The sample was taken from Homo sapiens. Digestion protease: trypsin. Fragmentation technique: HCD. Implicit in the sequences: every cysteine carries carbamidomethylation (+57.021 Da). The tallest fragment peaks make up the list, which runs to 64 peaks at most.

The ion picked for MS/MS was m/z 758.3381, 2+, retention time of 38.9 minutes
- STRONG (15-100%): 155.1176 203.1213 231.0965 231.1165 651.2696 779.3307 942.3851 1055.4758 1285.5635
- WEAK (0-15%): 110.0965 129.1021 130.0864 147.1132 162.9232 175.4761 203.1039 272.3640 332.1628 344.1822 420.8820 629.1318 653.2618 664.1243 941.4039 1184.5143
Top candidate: VMTELYQEN[Deamidated]EMK
Probability correct: 95%
Other contenders: none found
Modified residues: deamidation on N9
Molecular formula: C64H102N14O24S2
Calculated monoisotopic mass: 1514.6633 Da
Precursor mass error: -1.1 ppm
Cleavages seen: 7 of 11
Peak assignments:
y_1	147.11
y_5	651.27
y_6	779.33
y_7	942.39
y_8	1055.48
y_9	1184.51
y_10	1285.56
b_2	231.12
b_3	332.16
y_1-H2O	129.10
y_1-NH3	130.09
a_2	203.12
internal TE-CO	203.10
internal TE	231.10
internal TEL	344.18